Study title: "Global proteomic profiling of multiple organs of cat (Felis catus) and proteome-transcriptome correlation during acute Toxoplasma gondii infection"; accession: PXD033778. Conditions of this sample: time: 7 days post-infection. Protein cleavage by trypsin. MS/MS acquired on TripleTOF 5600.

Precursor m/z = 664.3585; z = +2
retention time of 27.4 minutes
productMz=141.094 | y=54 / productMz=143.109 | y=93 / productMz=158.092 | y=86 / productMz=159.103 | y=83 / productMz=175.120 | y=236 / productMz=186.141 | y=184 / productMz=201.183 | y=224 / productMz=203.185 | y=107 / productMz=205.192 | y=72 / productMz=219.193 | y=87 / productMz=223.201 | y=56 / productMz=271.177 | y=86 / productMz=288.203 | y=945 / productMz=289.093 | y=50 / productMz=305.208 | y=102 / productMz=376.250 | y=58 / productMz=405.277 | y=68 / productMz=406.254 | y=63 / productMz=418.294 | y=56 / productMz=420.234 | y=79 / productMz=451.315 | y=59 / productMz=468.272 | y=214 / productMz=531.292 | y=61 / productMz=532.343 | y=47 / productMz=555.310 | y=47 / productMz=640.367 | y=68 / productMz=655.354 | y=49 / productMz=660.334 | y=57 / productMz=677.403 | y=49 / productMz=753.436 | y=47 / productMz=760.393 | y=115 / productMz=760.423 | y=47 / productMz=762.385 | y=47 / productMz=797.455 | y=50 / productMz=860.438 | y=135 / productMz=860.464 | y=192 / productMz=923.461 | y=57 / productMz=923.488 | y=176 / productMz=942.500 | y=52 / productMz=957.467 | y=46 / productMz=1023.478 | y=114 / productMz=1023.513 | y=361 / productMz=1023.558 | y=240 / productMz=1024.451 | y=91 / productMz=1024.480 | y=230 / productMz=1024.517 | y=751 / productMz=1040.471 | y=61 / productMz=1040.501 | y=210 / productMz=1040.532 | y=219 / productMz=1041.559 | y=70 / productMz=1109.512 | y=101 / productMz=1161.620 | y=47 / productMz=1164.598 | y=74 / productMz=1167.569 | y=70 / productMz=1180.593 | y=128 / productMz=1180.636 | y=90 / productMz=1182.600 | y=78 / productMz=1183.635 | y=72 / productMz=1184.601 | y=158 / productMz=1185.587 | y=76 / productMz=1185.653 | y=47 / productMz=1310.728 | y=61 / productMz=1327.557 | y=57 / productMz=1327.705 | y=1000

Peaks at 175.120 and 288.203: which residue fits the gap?
The gap comes to 113.083. The residue that fits is leucine or isoleucine (L/I), residue mass 113.084.

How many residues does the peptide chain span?
Its length is 8 residues.

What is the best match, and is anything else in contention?
(+304.21)-YSLEQDIR
Probability correct: 0.99

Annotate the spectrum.
- 175.120: y1
- 288.203: y2
- 531.292: y4
- 660.334: y5
- 860.438: y7
- 468.272: b1
- 555.310: b2
- 1040.532: b6
- 158.092: y1-NH3
- 271.177: y2-NH3
- 655.354: precursor-H2O++

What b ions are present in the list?
b1, b2 and b6.

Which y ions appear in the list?
y1, y2, y4, y5 and y7.